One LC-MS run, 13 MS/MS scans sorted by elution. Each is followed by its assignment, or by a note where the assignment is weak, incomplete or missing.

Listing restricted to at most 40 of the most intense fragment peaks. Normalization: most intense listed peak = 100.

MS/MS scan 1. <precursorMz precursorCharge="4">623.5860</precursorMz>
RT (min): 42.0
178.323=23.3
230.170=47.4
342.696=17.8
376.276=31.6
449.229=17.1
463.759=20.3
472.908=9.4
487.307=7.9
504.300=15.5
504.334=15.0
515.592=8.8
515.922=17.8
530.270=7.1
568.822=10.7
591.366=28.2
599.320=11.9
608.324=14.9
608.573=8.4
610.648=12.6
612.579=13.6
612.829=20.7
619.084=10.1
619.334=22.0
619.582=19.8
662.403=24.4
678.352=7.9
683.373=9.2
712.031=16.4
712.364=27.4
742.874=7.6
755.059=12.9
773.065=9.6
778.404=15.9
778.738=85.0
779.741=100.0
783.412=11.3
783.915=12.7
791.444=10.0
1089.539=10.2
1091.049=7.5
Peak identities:
376.276  y1
504.334  y2
591.366  y3
662.403  y4
463.759  y6^2
678.352  y10^2
742.874  y11^2
504.300  b4^2
568.822  b5^2
683.373  b7^2
783.412  b9^2
487.307  y2-NH3
619.084  precursor-H2O^4
230.170  tag ion
619.334  precursor-H2O^4 M+1
619.582  precursor-H2O^4 M+2
783.915  b9^2 M+1
Suggested sequence: (tmt)-QK(tmt)YEETQAELEASQK(tmt) with a sodium ion in place of a proton (+21.982 Da) (unlocalised)
Estimated confidence: 90%
Measured neutral mass: 2490.315 Da

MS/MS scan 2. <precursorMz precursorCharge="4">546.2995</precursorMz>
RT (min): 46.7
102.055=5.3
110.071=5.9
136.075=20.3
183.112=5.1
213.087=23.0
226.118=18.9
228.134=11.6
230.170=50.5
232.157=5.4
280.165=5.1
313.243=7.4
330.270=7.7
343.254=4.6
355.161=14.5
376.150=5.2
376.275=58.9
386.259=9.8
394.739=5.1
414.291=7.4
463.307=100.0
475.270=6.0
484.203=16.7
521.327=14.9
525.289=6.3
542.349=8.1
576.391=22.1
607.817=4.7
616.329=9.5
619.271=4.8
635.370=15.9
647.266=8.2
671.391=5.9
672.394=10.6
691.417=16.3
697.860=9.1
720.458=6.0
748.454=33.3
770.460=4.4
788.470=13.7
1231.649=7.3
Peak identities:
376.275  y1
463.307  y2
232.157  y2^2
576.391  y3
691.417  y4
788.470  y5
394.739  y5^2
228.134  b2
748.454  b4
1231.649  b8
616.329  b8^2
697.860  b9^2
770.460  y5-H2O
607.817  b8-NH3^2
720.458  a4
213.087  internal-PD
226.118  internal-PQ
355.161  internal-PQE
376.150  internal-YPD
484.203  internal-PQEE
521.327  internal-YK(tmt)
635.370  internal-NYK(tmt)
647.266  internal-PQEEY
102.055  imm E
136.075  imm Y
230.170  tag ion
Suggested sequence: LNYK(tmt)PQEEYPDLSK(tmt)
Estimated confidence: 99%
Mods: a TMT 6/10/11-plex tag on K4 and a TMT 6/10/11-plex tag on K14
Cleavages seen: 8 of 13
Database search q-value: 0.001
Measured neutral mass: 2181.169 Da

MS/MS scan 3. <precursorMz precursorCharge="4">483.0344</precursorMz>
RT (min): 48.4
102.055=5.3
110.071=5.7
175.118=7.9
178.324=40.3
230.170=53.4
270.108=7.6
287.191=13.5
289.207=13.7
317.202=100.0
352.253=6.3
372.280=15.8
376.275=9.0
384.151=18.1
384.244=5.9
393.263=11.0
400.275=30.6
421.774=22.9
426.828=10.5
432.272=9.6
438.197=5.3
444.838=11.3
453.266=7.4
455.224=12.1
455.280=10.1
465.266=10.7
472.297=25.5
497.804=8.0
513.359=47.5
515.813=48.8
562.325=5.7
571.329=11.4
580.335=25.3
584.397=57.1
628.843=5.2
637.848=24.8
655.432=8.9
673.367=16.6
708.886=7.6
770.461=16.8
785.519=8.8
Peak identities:
175.118  y1
785.519  y5
393.263  y5^2
421.774  y6^2
472.297  y7^2
515.813  y8^2
580.335  y9^2
637.848  y10^2
673.367  y11^2
708.886  y12^2
287.191  b1
400.275  b2
513.359  b3
584.397  b4
655.432  b5
770.461  b6
571.329  y9-H2O^2
628.843  y10-H2O^2
372.280  a2
102.055  imm E
230.170  tag ion
Suggested sequence: (tmt)-GILAADESTGS(-h2o)IAK(tmt)R
Estimated confidence: 85%
Lower-ranked matches: other, probability 15%
Mods: a TMT 6/10/11-plex tag on the N-terminus, dehydration on S11 and a TMT 6/10/11-plex tag on K14
Cleavages seen: 11 of 14
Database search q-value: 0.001
Measured neutral mass: 1928.108 Da

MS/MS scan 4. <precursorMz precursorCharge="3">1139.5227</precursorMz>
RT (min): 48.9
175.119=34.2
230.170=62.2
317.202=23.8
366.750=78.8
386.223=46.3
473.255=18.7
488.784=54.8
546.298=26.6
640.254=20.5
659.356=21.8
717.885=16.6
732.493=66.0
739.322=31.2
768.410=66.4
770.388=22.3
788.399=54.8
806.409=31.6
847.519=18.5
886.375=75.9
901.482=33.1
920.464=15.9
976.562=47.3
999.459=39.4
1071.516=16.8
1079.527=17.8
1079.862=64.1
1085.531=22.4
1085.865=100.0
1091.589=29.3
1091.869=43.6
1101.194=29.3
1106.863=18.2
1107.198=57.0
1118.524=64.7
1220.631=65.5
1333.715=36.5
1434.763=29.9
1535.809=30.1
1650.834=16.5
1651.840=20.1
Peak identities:
175.119  y1
732.493  y4
366.750  y4^2
847.519  y5
976.562  y6
488.784  y6^2
1091.589  y7
546.298  y7^2
1220.631  y8
1333.715  y9
1434.763  y10
717.885  y10^2
1535.809  y11
768.410  y11^2
317.202  b1
886.375  b6
999.459  b7
386.223  b2-H3PO4
473.255  b3-H3PO4
640.254  b4-H2O
659.356  b5-H3PO4
739.322  b5-H2O
788.399  b6-H3PO4
901.482  b7-H3PO4
230.170  tag ion
Suggested sequence: (tmt)-SS(ph)SSVQ(deam)LM(ox)ESSESTNTTIEDEDTK(tmt)VR selected as M+1
Estimated confidence: 90%
Mods: a TMT 6/10/11-plex tag on the N-terminus, phosphorylation on S2, deamidation on Q6, oxidation on M8 and a TMT 6/10/11-plex tag on K24
Cleavages seen: 12 of 25
Measured neutral mass: 3415.546 Da (M+1 peak)

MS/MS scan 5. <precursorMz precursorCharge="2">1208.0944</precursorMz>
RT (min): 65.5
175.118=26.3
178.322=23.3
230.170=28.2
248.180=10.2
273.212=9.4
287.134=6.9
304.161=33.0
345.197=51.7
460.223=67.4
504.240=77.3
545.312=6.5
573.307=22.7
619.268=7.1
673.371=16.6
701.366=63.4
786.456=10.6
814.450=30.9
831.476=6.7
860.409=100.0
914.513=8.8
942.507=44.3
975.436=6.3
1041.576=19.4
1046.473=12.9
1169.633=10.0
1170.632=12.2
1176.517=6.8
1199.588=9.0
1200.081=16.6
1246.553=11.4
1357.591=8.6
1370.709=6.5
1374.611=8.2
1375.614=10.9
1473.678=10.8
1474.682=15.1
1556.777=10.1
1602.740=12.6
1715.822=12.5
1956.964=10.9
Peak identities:
175.118  y1
304.161  y2
504.240  y4
619.268  y5
860.409  y8
975.436  y9
1046.473  y10
1246.553  y12
1374.611  y13
1473.678  y14
345.197  b1
460.223  b2
573.307  b3
701.366  b4
814.450  b5
942.507  b6
1041.576  b7
1169.633  b8
287.134  y2-NH3
1357.591  y13-NH3
545.312  a3
673.371  a4
786.456  a5
914.513  a6
1199.588  precursor-NH3^2
230.170  tag ion
1170.632  b8 M+1
1200.081  precursor-NH3^2 M+1
1375.614  y13 M+1
1474.682  y14 M+1
Suggested sequence: (tmt)-N(deam)DLQLQVQAEADGLADAEER
Estimated confidence: 99%
Mods: a TMT 6/10/11-plex tag on the N-terminus and deamidation on N1
Cleavages seen: 15 of 19
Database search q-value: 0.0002
Measured neutral mass: 2414.174 Da

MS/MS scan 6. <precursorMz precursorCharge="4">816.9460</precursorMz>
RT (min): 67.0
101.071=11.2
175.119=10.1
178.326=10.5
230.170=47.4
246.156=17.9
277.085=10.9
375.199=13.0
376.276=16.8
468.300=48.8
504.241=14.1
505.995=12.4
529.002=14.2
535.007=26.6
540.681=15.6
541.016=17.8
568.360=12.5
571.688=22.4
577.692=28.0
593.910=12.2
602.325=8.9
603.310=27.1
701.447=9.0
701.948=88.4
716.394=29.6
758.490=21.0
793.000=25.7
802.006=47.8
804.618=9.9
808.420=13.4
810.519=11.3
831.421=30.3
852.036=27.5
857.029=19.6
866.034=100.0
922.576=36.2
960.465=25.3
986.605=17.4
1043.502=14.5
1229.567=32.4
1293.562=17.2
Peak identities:
175.119  y1
246.156  y2
375.199  y3
504.241  y4
603.310  y5
716.394  y6
831.421  y7
960.465  y8
1293.562  y11
593.910  b4^2
701.948  b6^2
468.300  b6^3
758.490  b7^2
505.995  b7^3
802.006  b8^2
535.007  b8^3
866.034  b9^2
577.692  b9^3
922.576  b10^2
986.605  b11^2
1043.502  y9-CH4SO
1229.567  y11-CH4SO
793.000  b8-H2O^2
857.029  b9-H2O^2
277.085  internal-EM(ox)
101.071  imm Q
230.170  tag ion
Suggested sequence: (tmt)-K(tmt)K(tmt)LETDISQIQGEM(ox)EDIVQ(deam)EAR
Estimated confidence: 99%
Mods: a TMT 6/10/11-plex tag on the N-terminus, a TMT 6/10/11-plex tag on K1, a TMT 6/10/11-plex tag on K2, oxidation on M14 and deamidation on Q19
Cleavages seen: 15 of 21
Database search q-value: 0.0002
Measured neutral mass: 3263.755 Da

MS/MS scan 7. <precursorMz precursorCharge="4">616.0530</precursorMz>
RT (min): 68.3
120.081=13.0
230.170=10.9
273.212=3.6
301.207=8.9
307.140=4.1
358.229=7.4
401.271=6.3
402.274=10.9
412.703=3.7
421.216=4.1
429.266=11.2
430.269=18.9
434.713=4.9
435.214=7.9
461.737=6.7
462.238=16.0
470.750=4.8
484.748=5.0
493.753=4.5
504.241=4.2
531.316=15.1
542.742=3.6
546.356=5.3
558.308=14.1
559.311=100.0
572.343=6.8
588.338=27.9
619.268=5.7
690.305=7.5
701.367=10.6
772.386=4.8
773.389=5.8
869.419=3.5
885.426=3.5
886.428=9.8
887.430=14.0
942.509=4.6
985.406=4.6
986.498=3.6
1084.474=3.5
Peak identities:
504.241  y4
619.268  y5
690.305  y6
701.367  b4
942.509  b6
230.170  tag ion
Suggested sequence: (tmt)-N(deam)DLQLQVQSEADSLADAEER
Estimated confidence: 45%
Lower-ranked matches: (tmt)-NDLQ(deam)LQVQSEADSLADAEER, probability 40%; other, probability 15%
Same sequence; the site is what is uncertain.
Measured neutral mass: 2460.183 Da

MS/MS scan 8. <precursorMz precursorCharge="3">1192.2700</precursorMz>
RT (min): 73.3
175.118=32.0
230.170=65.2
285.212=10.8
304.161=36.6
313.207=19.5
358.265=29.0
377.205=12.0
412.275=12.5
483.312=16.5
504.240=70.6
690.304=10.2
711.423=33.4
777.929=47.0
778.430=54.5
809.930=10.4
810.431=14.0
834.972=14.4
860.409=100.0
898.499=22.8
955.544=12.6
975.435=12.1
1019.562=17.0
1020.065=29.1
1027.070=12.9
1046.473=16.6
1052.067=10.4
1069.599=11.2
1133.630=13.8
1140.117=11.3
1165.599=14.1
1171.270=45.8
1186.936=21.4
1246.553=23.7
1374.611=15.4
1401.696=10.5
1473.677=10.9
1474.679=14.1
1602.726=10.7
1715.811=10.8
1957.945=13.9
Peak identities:
175.118  y1
304.161  y2
504.240  y4
690.304  y6
860.409  y8
975.435  y9
1046.473  y10
1246.553  y12
1374.611  y13
1473.677  y14
1602.726  y15
1715.811  y16
809.930  b10^2
230.170  tag ion
810.431  b10^2 M+1
1474.679  y14 M+1
Suggested sequence: (tmt)-MVALMQEK(tmt)NDLQLQ(deam)VQAEADGLADAEER
Estimated confidence: 80%
Lower-ranked matches: other, probability 20%
Measured neutral mass: 3573.788 Da

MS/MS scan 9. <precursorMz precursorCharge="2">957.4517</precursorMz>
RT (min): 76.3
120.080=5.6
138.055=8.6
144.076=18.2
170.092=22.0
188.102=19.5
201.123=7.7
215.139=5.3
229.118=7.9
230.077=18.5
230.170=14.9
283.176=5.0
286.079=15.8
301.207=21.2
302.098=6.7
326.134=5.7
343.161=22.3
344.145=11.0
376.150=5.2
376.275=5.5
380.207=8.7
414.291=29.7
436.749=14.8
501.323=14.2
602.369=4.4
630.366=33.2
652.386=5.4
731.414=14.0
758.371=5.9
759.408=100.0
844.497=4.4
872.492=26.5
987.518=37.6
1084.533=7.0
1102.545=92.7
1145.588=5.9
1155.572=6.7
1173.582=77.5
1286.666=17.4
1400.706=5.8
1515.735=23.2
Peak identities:
301.207  b1
414.291  b2
501.323  b3
630.366  b4
759.408  b5
872.492  b6
987.518  b7
1084.533  b8-NH3
1155.572  b9-NH3
602.369  a4
731.414  a5
844.497  a6
343.161  internal-LDN
230.170  tag ion
Suggested sequence: (tmt)-AISEELDNALNDIT(ph)S
Estimated confidence: 85%
Lower-ranked matches: (tmt)-AISEELDNALNDITS(ph), probability 10%
Same sequence; the site is what is uncertain.
Mods: a TMT 6/10/11-plex tag on the N-terminus and phosphorylation on T14
Cleavages seen: 7 of 14
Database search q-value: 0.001
Measured neutral mass: 1912.889 Da

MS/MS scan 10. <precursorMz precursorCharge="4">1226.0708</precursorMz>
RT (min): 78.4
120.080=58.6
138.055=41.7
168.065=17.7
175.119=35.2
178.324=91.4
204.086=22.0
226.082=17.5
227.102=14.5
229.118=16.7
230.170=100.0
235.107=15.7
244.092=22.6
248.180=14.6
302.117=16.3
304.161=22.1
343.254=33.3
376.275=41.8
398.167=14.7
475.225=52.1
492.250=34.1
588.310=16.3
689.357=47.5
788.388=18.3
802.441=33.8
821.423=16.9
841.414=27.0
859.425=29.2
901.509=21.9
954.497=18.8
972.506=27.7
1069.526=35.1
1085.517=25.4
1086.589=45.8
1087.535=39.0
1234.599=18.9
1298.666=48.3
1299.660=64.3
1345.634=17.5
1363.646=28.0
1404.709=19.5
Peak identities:
175.119  y1
304.161  y2
475.225  y4
588.310  y5
689.357  y6
802.441  y7
901.509  y8
1086.589  y10
1298.666  y12
343.254  b1
492.250  b2
398.167  internal-PDGQ
120.080  imm F
230.170  tag ion
1299.660  y12 M+1
Suggested sequence: (tmt)-LC(mmts)Y(ph)VALDFEQEMATAAS(ph)SSSLEK(tmt)GYELPDGQVITIGNER selected as M+2
Estimated confidence: 15%
Lower-ranked matches: (tmt)-LC(mmts)Y(ph)VALDFEQEMATAASSSS(ph)LEK(tmt)GYELPDGQVITIGNER selected as M+2, probability 15%; (tmt)-LC(mmts)Y(ph)VALDFEQEMATAASS(ph)SSLEK(tmt)GYELPDGQVITIGNER selected as M+2, probability 15%; (tmt)-LC(mmts)Y(ph)VALDFEQEMATAASSS(ph)SLEK(tmt)GYELPDGQVITIGNER selected as M+2, probability 15%; other, probability 40%
Same sequence; the site is what is uncertain.
Measured neutral mass: 4900.254 Da (M+2 peak)

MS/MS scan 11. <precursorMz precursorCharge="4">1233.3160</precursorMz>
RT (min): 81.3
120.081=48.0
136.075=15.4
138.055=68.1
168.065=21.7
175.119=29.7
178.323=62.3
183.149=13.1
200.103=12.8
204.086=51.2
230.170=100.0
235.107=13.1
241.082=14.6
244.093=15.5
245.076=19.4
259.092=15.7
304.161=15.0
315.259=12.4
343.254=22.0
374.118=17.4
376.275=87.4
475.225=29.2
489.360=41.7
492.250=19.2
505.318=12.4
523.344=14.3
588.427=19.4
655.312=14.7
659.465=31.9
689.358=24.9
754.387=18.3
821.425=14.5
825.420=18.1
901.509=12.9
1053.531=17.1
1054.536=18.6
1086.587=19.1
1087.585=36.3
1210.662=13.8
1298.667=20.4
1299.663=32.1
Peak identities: none made
Suggested sequence: none found
Measured neutral mass: 4929.235 Da

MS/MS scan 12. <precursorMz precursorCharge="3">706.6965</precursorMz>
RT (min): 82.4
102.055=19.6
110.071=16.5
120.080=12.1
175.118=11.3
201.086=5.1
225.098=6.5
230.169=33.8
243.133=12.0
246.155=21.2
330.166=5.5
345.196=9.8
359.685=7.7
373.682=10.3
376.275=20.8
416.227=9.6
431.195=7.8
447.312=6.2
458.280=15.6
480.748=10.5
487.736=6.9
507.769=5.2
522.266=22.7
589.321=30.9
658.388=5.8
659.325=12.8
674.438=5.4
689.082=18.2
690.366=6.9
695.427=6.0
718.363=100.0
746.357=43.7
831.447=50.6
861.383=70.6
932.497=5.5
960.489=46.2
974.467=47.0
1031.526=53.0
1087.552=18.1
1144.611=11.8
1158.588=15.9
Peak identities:
175.118  y1
246.155  y2
522.266  y4
659.325  y5
330.166  y5^2
746.357  y6
373.682  y6^2
861.383  y7
431.195  y7^2
974.467  y8
487.736  y8^2
1087.552  y9
1158.588  y10
345.196  b1
458.280  b2
589.321  b3
718.363  b4
831.447  b5
960.489  b6
1031.526  b7
1144.611  b8
690.366  a4
932.497  a6
201.086  internal-Q(deam)A
225.098  internal-SH
243.133  internal-EL
102.055  imm E
110.071  imm H
120.080  imm F
230.169  tag ion
Suggested sequence: (tmt)-DLMELQ(deam)ALIDSHFEAR
Estimated confidence: 99%
Mods: a TMT 6/10/11-plex tag on the N-terminus and deamidation on Q6
Cleavages seen: 14 of 15
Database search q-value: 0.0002
Measured neutral mass: 2117.068 Da

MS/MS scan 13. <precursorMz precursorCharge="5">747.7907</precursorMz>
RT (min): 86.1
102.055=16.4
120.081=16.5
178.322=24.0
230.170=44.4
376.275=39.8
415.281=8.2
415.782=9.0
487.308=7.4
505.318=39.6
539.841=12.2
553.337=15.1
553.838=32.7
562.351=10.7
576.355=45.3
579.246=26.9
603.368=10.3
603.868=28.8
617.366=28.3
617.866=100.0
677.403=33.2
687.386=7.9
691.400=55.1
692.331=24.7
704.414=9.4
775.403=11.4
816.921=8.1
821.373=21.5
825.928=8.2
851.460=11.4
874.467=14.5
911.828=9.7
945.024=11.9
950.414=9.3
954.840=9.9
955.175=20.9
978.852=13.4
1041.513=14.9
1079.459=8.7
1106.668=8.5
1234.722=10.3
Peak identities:
376.275  y1
505.318  y2
576.355  y3
704.414  y4
579.246  b3
692.331  b4
821.373  b5
950.414  b6
1079.459  b7
775.403  b9^2
825.928  b10^2
487.308  y2-H2O
687.386  y4-NH3
816.921  b10-H2O^2
102.055  imm E
230.170  tag ion
Suggested sequence: (tmt)-C(mmts)AELEEELK(tmt)TVTNNLK(tmt)S(ph)LEAQAEK(tmt) selected as M+2
Estimated confidence: 25%
Lower-ranked matches: (tmt)-C(mmts)AELEEELK(tmt)TVT(ph)N(deam)NLK(tmt)SLEAQAEK(tmt) selected as M+1, probability 25%; (tmt)-C(mmts)AELEEELK(tmt)TVT(ph)NN(deam)LK(tmt)SLEAQAEK(tmt) selected as M+1, probability 25%; (tmt)-C(mmts)AELEEELK(tmt)TVT(ph)NNLK(tmt)SLEAQAEK(tmt) selected as M+2, probability 10%; other, probability 15%
Measured neutral mass: 3733.917 Da (M+2 peak)

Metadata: Sample species: Mus musculus. Sample conditions: strain: C57BL/6J; material: quadriceps muscle; extract: TiO2 phosphopeptide enrichment (acetyl-lysine flow-through); sex: female; mixed groups: young, aged, aged + Corylin, pooled reference. The sample was digested using trypsin. The instrument in this experiment was Orbitrap Fusion Lumos.